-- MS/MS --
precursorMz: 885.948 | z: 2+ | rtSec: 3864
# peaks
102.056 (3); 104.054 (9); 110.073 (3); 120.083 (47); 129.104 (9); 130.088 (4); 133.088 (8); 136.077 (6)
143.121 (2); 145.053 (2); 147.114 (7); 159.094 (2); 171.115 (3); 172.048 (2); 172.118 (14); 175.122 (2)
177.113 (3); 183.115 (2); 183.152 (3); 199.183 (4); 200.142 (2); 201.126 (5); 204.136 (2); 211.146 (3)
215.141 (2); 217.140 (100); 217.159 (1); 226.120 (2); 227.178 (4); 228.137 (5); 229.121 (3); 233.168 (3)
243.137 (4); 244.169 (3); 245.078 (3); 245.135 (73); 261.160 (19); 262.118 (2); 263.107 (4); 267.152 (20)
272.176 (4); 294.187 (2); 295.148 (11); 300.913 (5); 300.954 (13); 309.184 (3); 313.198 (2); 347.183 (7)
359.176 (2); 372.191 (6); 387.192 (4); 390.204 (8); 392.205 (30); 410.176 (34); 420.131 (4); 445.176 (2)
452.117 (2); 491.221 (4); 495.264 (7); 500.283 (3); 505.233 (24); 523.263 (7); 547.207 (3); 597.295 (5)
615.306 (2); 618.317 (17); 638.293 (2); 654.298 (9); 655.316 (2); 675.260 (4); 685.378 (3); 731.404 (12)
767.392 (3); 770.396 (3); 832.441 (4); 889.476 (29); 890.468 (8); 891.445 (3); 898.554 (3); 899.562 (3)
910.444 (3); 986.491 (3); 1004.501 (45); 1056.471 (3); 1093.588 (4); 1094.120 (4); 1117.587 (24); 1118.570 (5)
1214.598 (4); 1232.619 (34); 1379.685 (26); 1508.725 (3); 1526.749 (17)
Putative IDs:
1. MIFFDIDGTLLDENK (99%)
Molecular formula: C80H123N17O26S; Matched intensity: 78%; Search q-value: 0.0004; Source protein: Cof-type HAD-IIB family hydrolase (CKN69_11285, A0A2R8A0X2); Position in protein: 5-19; Residues whose order the peaks leave open: M1-I2
Ion assignments: 217.14: a2, 245.14: b2, 120.08: immonium F, 1004.50: y9, 1232.62: y11, 410.18: int(FFD), 392.21: b3, 889.48: y8, 1379.69: y12, 1117.59: y10, 505.23: y4, 267.15: int(FF-CO), 261.16: y2, 1526.75: y13, 618.32: y5, 731.40: y6, 295.15: int(FF), 104.05: immonium M, 129.10: y1-H2O, 654.30: b5, 390.20: y3, 147.11: y1, 523.26: int(IFFD), 372.19: y3-H2O, 201.13: int(DI-CO), 227.18: int(LL), 1214.60: y11-H2O, 832.44: y7, 387.19: int(IDGT), 491.22: int(FDID), 130.09: y1-NH3, 199.18: int(LL-CO), 263.11: int(FD), 986.49: y9-H2O, 767.39: b6, 245.08: int(DE), 1508.73: y13-H2O, 229.12: int(DI), 102.06: immonium E, 215.14: int(TL)

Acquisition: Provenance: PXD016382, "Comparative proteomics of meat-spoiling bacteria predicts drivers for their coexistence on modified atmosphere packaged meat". Recorded for this sample: material: bacterial cells; medium: meat simulation medium; time: exponential growth phase. Enzymatic digestion was performed using trypsin. Acquisition: HCD on Q Exactive HF-X.